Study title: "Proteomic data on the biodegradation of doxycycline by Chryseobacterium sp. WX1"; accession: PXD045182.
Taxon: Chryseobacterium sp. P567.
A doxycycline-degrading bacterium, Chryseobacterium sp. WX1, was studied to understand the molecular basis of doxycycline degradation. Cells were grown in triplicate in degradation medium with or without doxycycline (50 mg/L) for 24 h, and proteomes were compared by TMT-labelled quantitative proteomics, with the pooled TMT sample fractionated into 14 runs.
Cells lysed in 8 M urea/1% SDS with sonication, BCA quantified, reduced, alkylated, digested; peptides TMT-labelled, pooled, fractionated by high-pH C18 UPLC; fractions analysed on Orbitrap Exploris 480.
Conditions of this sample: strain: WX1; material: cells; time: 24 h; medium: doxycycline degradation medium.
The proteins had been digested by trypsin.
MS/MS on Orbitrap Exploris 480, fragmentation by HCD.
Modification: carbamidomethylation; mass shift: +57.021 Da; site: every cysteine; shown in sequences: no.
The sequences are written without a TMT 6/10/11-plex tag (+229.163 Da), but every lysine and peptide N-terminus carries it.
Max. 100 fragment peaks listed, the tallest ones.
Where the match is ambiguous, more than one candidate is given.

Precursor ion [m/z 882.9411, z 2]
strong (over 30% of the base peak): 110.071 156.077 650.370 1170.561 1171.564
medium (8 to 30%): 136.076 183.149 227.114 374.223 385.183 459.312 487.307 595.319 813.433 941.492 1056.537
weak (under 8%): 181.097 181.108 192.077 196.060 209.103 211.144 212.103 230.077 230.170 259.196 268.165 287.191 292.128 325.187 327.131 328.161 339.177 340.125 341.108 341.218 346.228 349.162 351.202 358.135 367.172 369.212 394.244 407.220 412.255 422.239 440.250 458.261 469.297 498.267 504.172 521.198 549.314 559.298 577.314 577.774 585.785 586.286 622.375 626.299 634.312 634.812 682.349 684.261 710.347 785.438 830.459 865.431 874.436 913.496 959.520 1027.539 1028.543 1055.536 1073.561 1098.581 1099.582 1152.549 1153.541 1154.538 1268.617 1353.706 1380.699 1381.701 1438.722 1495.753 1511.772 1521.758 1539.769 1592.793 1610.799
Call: GSIYYQNDPLGTAH (50%); or GSLYYQNDPLGTAH (50%)
Assigned peaks for the first candidate: y(1) = 156.077; y(2) = 227.114; y(3) = 328.161; y(4) = 385.183; y(5) = 498.267; y(6) = 595.319; y(7) = 710.347; b(1) = 287.191; b(2) = 374.223; b(3) = 487.307; b(4) = 650.370; b(5) = 813.433; b(6) = 941.492; b(7) = 1055.536; b(8) = 1170.561; b(10) = 1380.699; y(2)-18 = 209.103; y(4)-18 = 367.172; y(6)-18 = 577.314; b(3)-18 = 469.297; b(8)-18 = 1152.549; b(8)-17 = 1153.541; a(1) = 259.196; a(2) = 346.228; a(3) = 459.312; a(4) = 622.375; a(5) = 785.438; a(6) = 913.496; a(7) = 1027.539; PL-28 internal = 183.149; PL internal = 211.144; ND internal = 230.077; PLG internal = 268.165; YQ internal = 292.128; YY internal = 327.131; QND internal = 358.135; PLGT internal = 369.212; PLGTA internal = 440.250; YQND internal = 521.198; immonium H = 110.071; immonium Y = 136.076; intact tag = 230.170; b(7) M+1 = 1056.537; b(8)-17 M+1 = 1154.538